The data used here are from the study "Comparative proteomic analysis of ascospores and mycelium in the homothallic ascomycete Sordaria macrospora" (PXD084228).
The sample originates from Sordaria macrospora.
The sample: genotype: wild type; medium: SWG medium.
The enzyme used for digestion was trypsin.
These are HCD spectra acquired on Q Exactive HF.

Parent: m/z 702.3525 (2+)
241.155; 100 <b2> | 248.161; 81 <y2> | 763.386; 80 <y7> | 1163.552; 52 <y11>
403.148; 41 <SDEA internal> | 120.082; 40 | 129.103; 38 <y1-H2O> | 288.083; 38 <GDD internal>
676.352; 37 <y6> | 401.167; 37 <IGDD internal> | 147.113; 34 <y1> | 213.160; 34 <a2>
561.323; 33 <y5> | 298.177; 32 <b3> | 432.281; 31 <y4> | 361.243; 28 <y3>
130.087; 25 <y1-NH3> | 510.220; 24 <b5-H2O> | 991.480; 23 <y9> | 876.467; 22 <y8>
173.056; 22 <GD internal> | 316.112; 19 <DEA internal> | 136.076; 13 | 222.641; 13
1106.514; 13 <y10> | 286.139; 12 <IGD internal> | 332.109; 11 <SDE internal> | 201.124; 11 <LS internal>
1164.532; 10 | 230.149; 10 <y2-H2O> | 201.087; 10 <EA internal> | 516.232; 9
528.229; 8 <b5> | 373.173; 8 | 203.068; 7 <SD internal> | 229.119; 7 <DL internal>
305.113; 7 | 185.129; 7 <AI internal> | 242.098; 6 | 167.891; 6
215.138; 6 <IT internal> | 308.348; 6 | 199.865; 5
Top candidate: (fo)-VIGDDLSDEAITK (likely)
Observed mass: 1402.690 Da